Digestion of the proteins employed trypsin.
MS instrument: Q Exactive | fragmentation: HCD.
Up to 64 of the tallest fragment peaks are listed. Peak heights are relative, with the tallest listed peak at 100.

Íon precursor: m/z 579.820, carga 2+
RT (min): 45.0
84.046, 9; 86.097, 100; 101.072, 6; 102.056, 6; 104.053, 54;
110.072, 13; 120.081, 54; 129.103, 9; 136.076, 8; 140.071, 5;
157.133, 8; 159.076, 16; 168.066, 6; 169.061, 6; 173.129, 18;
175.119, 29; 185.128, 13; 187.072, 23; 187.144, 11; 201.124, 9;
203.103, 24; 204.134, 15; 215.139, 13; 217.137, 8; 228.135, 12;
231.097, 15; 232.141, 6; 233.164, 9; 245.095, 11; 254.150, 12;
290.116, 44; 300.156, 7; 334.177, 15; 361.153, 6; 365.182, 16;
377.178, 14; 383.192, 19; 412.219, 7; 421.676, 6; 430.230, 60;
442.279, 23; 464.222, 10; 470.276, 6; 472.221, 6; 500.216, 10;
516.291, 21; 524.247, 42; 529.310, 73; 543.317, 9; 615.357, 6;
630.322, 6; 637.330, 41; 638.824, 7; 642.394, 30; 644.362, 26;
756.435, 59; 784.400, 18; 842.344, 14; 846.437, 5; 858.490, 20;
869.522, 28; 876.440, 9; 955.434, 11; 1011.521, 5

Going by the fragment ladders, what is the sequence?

The neutral mass calculated from the precursor m/z 579.820 and charge 2+ is 1157.625 Da.

y ladder, read from the C-terminal end, beginning with water plus a proton (19.018):
y1 175.119: +156.101 = R
y2 232.141: +57.022 = G
y4 442.279: +210.138 = a gap consistent with L/I + P
y5 529.310: +87.031 = S
y6 642.394: +113.084 = L/I
y7 756.435: +114.041 = N
y8 869.522: +113.087 = L/I
Remaining mass between the last y ion and MH+: 289.11 = an open gap

The b ladder begins at 1.007 (a proton) and is read from the N-terminus:
b2 159.076: +158.069 = a gap consistent with A + S, or G + T
b3 290.116: +131.040 = M

Sequence with mass gaps: <158.069>MLNLS<210.138>GR. Read L as L or I.

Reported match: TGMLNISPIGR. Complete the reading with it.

- TG: calculated 158.069, observed 158.069
- PI: calculated 210.137, observed 210.138
Peptide mass: 1157.623 Da (calculated).

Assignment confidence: 0.99
Annotated peaks: 175.119 = y1 | 232.141 = y2 | 442.279 = y4 | 529.310 = y5 | 642.394 = y6 | 756.435 = y7 | 869.522 = y8 | 159.076 = b2 | 290.116 = b3 | 500.216 = b5-17 | 412.219 = internal NISP | 86.097 = imm. L/I | 104.053 = imm. M
Probable co-eluting peptide: TETMHQNLFLFSDR/3 at m/z 580.28, with 231.097 = b2 | 377.178 = y3 | 524.247 = y4 | 637.330 = y5 | 784.400 = y6 | 842.344 = b7 | 955.434 = b8 | 1011.521 = y8